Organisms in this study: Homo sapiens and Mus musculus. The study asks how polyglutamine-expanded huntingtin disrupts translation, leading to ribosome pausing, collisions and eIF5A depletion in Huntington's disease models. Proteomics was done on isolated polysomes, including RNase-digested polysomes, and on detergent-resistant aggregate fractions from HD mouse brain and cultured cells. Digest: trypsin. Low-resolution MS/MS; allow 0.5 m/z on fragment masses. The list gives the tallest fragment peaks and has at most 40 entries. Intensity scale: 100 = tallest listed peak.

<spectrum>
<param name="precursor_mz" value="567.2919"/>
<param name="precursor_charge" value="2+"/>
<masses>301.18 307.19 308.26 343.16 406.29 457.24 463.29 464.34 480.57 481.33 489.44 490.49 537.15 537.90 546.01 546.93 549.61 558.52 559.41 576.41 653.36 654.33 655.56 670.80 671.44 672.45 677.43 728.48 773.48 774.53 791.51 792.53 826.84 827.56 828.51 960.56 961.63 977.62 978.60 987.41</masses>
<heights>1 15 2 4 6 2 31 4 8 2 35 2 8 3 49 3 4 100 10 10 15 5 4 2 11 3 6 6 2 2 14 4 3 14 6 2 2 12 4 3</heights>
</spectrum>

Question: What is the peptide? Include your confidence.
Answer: [Carbamyl]-LWNTLGVC[Carbamidomethyl]K
Est. probability: 90%

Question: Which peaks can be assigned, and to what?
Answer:
y2 307.19
b2 343.16
y3 406.29
b3 457.24
y4 463.29
y4 13C 464.34
y8-H2O^2 480.57
y8^2 489.44
parent-H2O^2 558.52
y5 576.41
b5-H2O 653.36
b5 671.44
b5 13C 672.45
y6 677.43
b6 728.48
y7-H2O 773.48
y7 791.51
y7 13C 792.53
b7 827.56
b7 13C 828.51
y8-NH3 960.56
y8 977.62
y8 13C 978.60

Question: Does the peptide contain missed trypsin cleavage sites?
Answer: No site was missed.